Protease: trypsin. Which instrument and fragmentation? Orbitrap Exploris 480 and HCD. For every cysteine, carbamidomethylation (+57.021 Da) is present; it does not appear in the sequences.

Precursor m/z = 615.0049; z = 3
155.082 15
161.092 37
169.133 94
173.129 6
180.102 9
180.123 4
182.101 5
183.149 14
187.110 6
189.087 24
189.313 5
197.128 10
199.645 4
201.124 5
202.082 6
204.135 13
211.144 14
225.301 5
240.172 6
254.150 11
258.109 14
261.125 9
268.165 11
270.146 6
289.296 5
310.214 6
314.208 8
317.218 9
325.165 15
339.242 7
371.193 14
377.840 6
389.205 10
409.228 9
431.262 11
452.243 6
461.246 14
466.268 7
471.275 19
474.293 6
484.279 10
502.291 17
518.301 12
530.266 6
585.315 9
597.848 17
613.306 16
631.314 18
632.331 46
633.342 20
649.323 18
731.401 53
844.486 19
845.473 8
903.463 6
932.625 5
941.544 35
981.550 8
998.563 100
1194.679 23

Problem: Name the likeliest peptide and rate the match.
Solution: TSSLLM(+15.99)PVGPLVNSNLGK
Reliability: 0.99
Other possibilities: none

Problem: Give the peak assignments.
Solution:
ion	m/z
int GP	155.082
a2	161.092
int PV-CO	169.133
int SL-CO	173.129
int PL-CO	183.149
y2-NH3	187.110
b2	189.087
int PV	197.128
int SL	201.124
int NS	202.082
y2	204.135
int PL	211.144
int PVG	254.150
b3-H2O	258.109
int LM(+15.99)	261.125
int GPL	268.165
int PLV	310.214
int SLL	314.208
y3	317.218
b4-H2O	371.193
b4	389.205
y4	431.262
int SLLM(+15.99)	461.246
y9(2+)	471.275
a5	474.293
b5-H2O	484.279
b5	502.291
y5	518.301
y12(2+)	597.848
b6-H2O	631.314
y6	632.331
b6	649.323
y7	731.401
y8	844.486
y9	941.544
y10-NH3	981.550
y10	998.563
y12	1194.679